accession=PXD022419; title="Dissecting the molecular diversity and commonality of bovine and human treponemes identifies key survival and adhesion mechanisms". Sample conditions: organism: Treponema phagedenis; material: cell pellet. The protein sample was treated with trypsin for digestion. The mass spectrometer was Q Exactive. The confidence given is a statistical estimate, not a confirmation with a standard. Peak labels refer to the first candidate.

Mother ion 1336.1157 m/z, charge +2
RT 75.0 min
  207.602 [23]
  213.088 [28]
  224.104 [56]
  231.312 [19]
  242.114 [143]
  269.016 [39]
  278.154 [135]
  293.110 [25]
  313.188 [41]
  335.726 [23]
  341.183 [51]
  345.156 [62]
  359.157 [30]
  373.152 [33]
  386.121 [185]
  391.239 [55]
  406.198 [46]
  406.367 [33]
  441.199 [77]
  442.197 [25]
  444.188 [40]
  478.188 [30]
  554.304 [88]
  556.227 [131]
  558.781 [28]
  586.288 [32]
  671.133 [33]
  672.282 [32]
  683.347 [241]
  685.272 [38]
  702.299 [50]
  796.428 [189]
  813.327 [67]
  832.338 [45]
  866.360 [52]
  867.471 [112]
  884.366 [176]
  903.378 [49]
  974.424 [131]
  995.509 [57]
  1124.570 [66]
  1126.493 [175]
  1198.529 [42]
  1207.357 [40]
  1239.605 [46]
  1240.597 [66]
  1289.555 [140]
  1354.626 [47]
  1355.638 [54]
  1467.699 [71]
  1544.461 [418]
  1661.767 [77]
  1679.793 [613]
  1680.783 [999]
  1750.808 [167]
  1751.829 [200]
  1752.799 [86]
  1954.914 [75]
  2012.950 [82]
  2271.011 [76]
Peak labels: 278.154: y2, 391.239: y3, 554.304: y4, 683.347: y5, 796.428: y6, 867.471: y7, 1124.570: y9, 1239.605: y10, 1354.626: y11, 1467.699: y12, 1679.793: y14, 1750.808: y15, 1954.914: y17, 1661.767: y14-H2O, 242.114: b3-H2O, 341.183: b4-H2O, 903.378: b10-H2O, 974.424: b11-H2O, 313.188: internal-QAL, 359.157: internal-SVGD, 406.198: internal-LEY, 441.199: internal-PDLD, 556.227: internal-PDLDN[Deamidated], 685.272: internal-PDLDN[Deamidated]E, 1355.638: y11 M+1, 1680.783: y14 M+1
Leading candidate: ATSVGDEGGFAPDLDN[Deamidated]EQALEYIMK
Match confidence: 98%
Alternative assignments: none found
Chemical formula: C115H175N27O44S | Calculated monoisotopic mass: 2670.2007 Da | Precursor error: +6.0 ppm | Matched intensity: 60% | Source protein: Enolase (eno, A0AAE6M6D2) | Location: 199-223